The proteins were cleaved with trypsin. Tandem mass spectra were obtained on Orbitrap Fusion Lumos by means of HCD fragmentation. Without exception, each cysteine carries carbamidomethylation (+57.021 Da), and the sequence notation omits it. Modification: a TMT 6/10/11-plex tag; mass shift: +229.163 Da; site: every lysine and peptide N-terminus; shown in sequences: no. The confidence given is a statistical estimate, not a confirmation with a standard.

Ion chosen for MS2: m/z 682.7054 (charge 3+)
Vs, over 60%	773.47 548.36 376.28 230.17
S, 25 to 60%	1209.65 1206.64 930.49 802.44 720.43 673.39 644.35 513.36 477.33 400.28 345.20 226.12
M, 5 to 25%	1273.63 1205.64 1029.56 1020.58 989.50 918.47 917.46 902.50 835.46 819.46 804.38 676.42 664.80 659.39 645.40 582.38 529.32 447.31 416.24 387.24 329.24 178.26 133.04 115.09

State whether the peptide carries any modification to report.
No, nothing to report.

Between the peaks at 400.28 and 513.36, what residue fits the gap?
The peaks are 113.08 apart, matching leucine or isoleucine (L/I) with residue mass 113.08.

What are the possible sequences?
VALCEQVEDPQATK (99%)

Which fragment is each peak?
133.04 C(cam) immonium
226.12 PQ internal
230.17 cleaved tag
329.24 b1+
376.28 y1+
387.24 y5++
400.28 b2+
477.33 y2+
513.36 b3+
548.36 y3+
645.40 a4+
659.39 y4-NH3+
673.39 b4+
676.42 y4+
773.47 y5+
802.44 b5+
902.50 a6+
930.49 b6+
1029.56 b7+
1273.63 b9+

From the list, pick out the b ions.
b1, b2, b3, b4, b5, b6, b7 and b9.